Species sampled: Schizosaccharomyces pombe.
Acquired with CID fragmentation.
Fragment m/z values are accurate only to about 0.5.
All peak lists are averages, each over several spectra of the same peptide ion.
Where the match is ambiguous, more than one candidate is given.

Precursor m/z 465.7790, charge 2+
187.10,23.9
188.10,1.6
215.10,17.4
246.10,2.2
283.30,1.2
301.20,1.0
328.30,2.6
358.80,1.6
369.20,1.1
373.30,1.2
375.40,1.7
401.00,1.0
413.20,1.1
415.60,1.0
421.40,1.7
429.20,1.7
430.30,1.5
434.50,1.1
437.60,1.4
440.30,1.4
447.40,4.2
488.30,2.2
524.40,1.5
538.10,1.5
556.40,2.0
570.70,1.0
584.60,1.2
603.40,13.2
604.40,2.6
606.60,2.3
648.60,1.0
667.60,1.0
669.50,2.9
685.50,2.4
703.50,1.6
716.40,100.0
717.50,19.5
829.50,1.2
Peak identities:
  187.10 a2+
  215.10 b2+
  246.10 y2+
  328.30 b3+
  488.30 y4+
  603.40 y5+
  604.40 y5+ isotope
  685.50 b6+
  716.40 y6+
  717.50 y6+ isotope
Plausible peptides:
  TLLDLEVK (confident, 99%)
Modified residues: none
Calculated monoisotopic mass: 929.5433 Da